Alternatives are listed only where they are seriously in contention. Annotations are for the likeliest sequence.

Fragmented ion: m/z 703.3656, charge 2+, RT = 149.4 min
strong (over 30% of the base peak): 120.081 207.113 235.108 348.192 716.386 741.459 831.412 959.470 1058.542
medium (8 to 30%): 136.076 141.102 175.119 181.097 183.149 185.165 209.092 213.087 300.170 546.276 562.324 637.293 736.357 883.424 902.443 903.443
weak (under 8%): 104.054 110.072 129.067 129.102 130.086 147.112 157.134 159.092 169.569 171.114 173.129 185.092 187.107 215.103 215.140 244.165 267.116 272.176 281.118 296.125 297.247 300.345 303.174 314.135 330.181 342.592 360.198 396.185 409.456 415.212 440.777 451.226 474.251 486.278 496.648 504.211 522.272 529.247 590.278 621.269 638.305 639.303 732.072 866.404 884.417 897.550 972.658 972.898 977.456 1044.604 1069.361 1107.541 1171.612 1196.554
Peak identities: 175.119 [y1+], 303.174 [y2+], 360.198 [y3+], 546.276 [y4+], 716.386 [y6+], 831.412 [y7+], 902.443 [y8+], 959.470 [y9+], 1058.542 [y10+], 1171.612 [y11+], 235.108 [b2+], 348.192 [b3+], 529.247 [y4-NH3+], 330.181 [b3-H2O+], 486.278 [b5-H2O+], 207.113 [a2+], 129.067 [int GA], 171.114 [int GI], 272.176 [int IW-CO], 300.170 [int IW], 120.081 [immonium F], 159.092 [immonium W], 903.443 [y8+ iso1]
Top hit: SFLVGAN[Deamidated]GIWGQR
Confidence in the match: 0.99
PTMs: deamidation on N7
Matched intensity: 62%
Protein match: Alanine--glyoxylate aminotransferase (AGXT, P21549)
Protein positions: 99-111
Organism: Homo sapiens

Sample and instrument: Taxon: Homo sapiens. Experimental condition: method: Q Exactive, LC-MS/MS. Ion dissociation was performed by HCD.